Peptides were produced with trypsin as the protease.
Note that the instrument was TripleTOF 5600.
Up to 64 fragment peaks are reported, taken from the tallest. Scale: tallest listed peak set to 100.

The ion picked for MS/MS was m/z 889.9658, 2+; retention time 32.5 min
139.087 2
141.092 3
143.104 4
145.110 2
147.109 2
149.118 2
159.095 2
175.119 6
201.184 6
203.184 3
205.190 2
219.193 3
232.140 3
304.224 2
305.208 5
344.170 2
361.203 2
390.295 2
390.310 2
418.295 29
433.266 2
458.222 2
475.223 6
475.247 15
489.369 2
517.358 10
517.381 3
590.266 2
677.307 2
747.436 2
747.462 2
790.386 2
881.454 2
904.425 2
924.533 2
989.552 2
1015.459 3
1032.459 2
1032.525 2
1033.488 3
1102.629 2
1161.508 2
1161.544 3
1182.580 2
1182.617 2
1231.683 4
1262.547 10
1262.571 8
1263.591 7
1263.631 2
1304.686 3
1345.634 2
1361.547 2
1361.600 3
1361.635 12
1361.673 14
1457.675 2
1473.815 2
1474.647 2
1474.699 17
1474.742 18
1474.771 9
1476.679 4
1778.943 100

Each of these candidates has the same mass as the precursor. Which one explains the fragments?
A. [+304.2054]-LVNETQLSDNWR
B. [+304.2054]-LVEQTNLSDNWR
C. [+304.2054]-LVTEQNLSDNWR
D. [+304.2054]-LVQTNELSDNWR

[+304.2054]-LVTEQNLSDNWR, listed as C. For the b and y ions, the match counts are 13 for A, 14 for B, 16 for C and 14 for D.

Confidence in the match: secure
Labelled peaks: y1 at 175.119, y2-NH3 at 344.170, y2 at 361.203, a1 at 390.295, b1 at 418.295, y3-NH3 at 458.222, y3 at 475.247, a2 at 489.369, b2 at 517.358, y4 at 590.266, y5 at 677.307, b4 at 747.462, y6 at 790.386, precursor-NH3(2+) at 881.454, y7 at 904.425, b6 at 989.552, y8-NH3 at 1015.459, b7 at 1102.629, y9 at 1161.544, y10 at 1262.571, b9 at 1304.686, y11 at 1361.635